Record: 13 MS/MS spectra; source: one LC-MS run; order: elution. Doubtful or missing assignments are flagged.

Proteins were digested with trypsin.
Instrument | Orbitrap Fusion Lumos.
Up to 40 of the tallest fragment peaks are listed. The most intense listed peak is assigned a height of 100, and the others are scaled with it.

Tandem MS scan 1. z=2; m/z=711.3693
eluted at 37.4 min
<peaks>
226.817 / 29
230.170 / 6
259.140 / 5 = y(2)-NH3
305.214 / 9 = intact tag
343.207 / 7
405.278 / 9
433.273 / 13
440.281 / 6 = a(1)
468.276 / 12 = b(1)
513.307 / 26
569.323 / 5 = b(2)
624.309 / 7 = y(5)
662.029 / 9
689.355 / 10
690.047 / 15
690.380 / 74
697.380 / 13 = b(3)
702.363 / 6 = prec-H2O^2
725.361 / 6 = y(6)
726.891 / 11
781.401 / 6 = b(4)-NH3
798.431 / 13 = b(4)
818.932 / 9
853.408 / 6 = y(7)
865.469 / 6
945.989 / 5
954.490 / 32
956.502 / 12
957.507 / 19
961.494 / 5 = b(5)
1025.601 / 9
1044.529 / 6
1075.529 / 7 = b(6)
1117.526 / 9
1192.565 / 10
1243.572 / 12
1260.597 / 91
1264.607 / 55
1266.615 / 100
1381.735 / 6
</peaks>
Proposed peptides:
1) (+304.21)-YTQTYNATR (confidence 0.90)
Modified residues: a TMTpro tag on the N-terminus | Molecular formula: C56[13C]7H97N15[15N]2O20 | Share of listed intensity explained: 15% | Order taken from the database: A7-R9

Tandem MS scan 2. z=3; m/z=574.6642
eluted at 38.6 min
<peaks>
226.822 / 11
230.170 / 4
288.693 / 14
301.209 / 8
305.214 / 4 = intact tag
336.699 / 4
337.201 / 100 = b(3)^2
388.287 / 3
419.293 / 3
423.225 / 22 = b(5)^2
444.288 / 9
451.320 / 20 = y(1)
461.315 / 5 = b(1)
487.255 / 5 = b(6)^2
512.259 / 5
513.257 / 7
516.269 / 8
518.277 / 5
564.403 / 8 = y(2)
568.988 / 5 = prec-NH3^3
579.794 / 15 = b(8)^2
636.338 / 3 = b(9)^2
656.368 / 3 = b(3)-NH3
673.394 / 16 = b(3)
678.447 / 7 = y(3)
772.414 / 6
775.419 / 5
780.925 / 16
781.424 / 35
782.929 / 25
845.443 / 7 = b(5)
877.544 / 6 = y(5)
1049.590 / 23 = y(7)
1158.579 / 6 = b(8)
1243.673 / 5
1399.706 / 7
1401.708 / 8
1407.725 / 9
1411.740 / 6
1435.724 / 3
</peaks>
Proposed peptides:
1) (+304.21)-RPN(+0.98)GDQANLK(+304.21) (confidence 0.99)
Modified residues: a TMTpro tag on the N-terminus, deamidation on N3 and a TMTpro tag on K10 | Molecular formula: C61[13C]14H126N18[15N]4O23 | Share of listed intensity explained: 55% | Protein: Dihydrolipoyl dehydrogenase (pdhD, Q6MPR7) | Position in protein: 273-282 | Order taken from the database: P2-N3, G4-D5

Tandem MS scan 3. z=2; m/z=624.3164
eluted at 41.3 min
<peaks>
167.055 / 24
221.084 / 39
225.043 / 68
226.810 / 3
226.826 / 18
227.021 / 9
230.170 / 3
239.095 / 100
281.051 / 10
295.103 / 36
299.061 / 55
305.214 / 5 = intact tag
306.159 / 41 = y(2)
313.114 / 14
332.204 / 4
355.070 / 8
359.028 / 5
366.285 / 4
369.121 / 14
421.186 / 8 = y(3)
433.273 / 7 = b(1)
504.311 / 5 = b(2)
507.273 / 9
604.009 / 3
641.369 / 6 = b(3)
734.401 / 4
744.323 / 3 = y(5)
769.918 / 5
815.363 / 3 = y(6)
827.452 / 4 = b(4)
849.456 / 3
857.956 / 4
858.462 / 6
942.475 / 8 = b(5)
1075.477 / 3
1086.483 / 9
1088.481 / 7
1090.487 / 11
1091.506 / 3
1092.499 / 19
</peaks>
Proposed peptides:
1) (+304.21)-QAHWN(+0.98)MR (confidence 0.70)

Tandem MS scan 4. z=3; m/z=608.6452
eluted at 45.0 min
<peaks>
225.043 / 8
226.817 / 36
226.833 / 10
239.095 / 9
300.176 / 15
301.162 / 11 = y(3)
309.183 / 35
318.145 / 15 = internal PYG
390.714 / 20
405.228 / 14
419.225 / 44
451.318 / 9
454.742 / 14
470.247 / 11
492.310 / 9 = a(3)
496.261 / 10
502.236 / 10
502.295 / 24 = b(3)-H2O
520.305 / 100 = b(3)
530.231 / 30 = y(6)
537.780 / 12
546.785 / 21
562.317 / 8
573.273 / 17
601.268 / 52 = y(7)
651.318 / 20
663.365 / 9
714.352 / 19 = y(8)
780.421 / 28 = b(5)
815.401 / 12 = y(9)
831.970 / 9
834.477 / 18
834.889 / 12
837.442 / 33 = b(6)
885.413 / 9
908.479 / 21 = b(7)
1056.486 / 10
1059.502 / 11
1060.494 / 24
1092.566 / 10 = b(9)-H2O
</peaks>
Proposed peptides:
1) (+304.21)-GGTPYGATTIAGGDGS(-18.01)R (confidence 0.70)
2) (+304.21)-GGTPYGATTIAGGD(-18.01)GSR (confidence 0.15)
Too few site-determining ions to place the modification firmly.

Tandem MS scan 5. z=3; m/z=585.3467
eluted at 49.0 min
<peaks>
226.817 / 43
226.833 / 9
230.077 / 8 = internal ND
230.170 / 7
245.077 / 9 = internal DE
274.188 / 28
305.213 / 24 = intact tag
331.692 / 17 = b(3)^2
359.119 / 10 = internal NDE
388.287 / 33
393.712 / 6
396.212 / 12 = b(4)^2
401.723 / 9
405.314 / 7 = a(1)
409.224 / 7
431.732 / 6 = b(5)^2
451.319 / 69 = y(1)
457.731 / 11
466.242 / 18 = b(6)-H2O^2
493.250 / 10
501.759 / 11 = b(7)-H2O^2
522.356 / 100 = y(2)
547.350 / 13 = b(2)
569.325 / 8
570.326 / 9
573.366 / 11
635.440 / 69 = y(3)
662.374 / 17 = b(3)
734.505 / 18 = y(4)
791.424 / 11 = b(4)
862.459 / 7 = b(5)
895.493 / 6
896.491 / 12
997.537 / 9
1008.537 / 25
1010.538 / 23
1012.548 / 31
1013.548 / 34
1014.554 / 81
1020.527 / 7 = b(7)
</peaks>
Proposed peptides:
1) K(+304.21)NDEASAVLAK(+304.21) (confidence 0.90)
2) (+304.21)-KNDEASAVLAK(+304.21) (confidence 0.05)
Too few site-determining ions to place the modification firmly.
Modified residues: a TMTpro tag on K1 and a TMTpro tag on K11 | Molecular formula: C64[13C]14H134N16[15N]4O24 | Share of listed intensity explained: 51% | Protein: Uncharacterized protein (Bd2030, Q6MLI0) | Position in protein: 152-162 | Order taken from the database: K1-N2, S6-A7

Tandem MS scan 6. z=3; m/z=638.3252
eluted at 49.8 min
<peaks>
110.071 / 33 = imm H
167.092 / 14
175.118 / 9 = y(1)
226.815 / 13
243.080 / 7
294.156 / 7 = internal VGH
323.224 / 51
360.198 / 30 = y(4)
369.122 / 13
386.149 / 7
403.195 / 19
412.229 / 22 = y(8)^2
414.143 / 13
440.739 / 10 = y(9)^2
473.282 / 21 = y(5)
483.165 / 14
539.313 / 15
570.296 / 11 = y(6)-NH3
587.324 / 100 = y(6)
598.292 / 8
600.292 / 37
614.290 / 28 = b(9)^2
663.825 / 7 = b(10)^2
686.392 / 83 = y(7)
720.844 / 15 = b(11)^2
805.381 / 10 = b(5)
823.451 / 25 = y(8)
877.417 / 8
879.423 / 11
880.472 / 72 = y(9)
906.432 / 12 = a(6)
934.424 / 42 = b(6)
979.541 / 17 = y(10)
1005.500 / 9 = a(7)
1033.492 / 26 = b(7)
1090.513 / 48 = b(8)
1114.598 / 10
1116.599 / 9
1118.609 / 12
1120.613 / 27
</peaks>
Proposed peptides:
1) (+304.21)-QMGN(-17.03)SEVGHVNLGAGR (confidence 0.40)
2) (+304.21)-Q(-17.03)MGNSEVGHVNLGAGR (confidence 0.30)
Too few site-determining ions to place the modification firmly.

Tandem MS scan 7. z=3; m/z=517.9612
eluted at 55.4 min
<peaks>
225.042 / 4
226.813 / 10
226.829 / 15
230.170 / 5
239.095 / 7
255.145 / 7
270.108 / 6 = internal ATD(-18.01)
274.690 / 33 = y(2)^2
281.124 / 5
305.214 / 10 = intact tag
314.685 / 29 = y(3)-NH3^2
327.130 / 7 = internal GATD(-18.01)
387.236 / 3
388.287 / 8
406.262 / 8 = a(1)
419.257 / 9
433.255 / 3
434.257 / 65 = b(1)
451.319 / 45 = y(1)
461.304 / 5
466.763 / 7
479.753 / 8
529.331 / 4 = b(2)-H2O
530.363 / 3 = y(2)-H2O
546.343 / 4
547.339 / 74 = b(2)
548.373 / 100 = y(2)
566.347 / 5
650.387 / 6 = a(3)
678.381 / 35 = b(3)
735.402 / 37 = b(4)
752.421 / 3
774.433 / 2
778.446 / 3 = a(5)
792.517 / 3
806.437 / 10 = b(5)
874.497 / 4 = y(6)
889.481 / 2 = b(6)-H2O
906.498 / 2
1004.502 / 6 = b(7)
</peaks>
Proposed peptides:
1) (+304.21)-EIMGATD(-18.01)PK(+304.21) (confidence 0.50)
2) (+304.21)-EIMGAT(-18.01)DPK(+304.21) (confidence 0.40)
Too few site-determining ions to place the modification firmly.
Protein: Nucleoside diphosphate kinase (ndk, Q6MGU4) | Position in protein: 88-96

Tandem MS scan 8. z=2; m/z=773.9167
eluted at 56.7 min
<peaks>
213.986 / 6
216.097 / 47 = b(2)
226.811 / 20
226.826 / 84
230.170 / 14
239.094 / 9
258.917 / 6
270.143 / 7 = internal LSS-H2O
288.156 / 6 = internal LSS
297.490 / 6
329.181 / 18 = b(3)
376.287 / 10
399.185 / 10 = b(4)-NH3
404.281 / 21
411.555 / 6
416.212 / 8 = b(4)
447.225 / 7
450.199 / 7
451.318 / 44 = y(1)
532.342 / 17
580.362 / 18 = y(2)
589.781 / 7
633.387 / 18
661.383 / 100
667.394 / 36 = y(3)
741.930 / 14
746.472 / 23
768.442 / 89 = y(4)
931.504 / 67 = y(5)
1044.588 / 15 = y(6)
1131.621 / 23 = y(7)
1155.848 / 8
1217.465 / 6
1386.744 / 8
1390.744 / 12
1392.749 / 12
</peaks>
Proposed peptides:
1) TNLSSLYTSEK(+304.21) (confidence 0.99)
Modified residues: a TMTpro tag on K11 | Molecular formula: C61[13C]7H112N14[15N]2O24 | Share of listed intensity explained: 48% | Protein: Fimbrial protein pilA (pilA, Q6MNG6) | Position in protein: 49-59 | Order taken from the database: T1-N2

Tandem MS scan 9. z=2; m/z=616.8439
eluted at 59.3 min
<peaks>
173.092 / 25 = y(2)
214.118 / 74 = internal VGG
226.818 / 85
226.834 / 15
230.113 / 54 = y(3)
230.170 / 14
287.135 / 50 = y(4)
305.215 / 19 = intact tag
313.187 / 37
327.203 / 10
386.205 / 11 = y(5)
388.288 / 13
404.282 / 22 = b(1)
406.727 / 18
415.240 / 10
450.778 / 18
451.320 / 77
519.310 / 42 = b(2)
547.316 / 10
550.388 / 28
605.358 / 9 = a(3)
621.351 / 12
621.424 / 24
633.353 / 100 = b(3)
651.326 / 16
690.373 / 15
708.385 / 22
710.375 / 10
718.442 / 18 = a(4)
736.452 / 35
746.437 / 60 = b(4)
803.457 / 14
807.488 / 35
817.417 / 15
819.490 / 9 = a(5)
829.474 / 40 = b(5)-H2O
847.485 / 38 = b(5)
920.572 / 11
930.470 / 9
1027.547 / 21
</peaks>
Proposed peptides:
1) (+304.21)-VDNLTVGGT(-18.01)A (confidence 0.80)

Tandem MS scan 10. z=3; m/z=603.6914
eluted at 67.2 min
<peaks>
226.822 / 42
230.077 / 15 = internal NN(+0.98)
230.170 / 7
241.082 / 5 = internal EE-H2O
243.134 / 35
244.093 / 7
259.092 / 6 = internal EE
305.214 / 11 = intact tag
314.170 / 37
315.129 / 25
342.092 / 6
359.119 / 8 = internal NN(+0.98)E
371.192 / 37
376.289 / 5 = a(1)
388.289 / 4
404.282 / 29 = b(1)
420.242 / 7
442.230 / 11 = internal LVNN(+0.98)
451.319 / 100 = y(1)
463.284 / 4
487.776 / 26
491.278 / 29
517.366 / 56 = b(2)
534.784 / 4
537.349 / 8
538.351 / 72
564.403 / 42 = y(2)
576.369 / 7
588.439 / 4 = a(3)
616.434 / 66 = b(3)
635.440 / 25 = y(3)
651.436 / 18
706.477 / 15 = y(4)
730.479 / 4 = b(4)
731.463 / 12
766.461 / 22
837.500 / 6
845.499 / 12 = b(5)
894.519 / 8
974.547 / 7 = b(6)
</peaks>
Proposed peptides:
1) (+304.21)-VLVNN(+0.98)EEAALK(+304.21) (confidence 0.60)
2) (+304.21)-VLVN(+0.98)NEEAALK(+304.21) (confidence 0.35)
Too few site-determining ions to place the modification firmly.
Protein: Uncharacterized protein (Bd2436, Q6MKF8) | Position in protein: 273-283

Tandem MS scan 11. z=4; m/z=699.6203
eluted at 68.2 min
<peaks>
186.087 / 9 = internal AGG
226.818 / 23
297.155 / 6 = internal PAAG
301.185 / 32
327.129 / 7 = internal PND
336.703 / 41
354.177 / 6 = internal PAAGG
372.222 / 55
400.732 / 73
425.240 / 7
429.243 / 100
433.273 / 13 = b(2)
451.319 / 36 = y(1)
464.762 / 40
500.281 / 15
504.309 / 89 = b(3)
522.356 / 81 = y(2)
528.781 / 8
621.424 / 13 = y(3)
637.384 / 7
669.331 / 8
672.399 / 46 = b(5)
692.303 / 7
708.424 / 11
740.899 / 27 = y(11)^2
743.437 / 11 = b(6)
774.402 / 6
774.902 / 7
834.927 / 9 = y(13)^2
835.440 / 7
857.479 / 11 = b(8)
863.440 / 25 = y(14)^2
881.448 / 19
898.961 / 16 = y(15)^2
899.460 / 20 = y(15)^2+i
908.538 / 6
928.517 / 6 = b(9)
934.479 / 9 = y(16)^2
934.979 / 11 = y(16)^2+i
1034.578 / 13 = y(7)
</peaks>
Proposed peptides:
1) (+304.21)-GAAPAAGGAAAGGMPLVDPNDSVAK(+304.21) plus a sodium ion in place of a proton (+21.982 Da), site not determined (confidence 0.90)
Protein: High-potential iron-sulfur protein (Bd1802, Q6MM43) | Position in protein: 39-63

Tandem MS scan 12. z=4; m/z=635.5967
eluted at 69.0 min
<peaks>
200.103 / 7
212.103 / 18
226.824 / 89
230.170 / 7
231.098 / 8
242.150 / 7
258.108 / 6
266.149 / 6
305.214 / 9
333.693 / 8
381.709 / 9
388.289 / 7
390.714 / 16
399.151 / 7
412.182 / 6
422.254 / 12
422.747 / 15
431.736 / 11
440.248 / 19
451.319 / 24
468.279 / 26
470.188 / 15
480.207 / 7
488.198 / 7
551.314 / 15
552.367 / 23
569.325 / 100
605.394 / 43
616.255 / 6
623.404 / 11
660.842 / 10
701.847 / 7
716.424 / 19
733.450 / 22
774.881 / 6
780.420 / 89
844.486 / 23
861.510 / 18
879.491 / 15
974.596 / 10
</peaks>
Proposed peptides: no confident match

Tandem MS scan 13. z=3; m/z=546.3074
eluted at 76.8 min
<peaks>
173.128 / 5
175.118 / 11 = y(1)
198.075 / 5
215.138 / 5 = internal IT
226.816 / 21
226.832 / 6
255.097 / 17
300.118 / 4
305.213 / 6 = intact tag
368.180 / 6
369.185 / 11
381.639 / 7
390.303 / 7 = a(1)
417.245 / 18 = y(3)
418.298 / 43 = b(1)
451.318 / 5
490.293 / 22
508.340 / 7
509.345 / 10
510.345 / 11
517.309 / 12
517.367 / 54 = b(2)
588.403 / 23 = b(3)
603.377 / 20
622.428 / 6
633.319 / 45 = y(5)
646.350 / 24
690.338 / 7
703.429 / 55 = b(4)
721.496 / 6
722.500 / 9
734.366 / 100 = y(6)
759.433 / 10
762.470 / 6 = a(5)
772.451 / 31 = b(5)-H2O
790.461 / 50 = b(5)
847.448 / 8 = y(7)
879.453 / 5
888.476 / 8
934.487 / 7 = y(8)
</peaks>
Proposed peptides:
1) (+304.21)-LVADSITSQ(+0.98)LER (confidence 0.98)
Modified residues: a TMTpro tag on the N-terminus and deamidation on Q9 | Molecular formula: C64[13C]7H122N16[15N]2O25 | Share of listed intensity explained: 66% | Order taken from the database: S8-Q9, L10-E11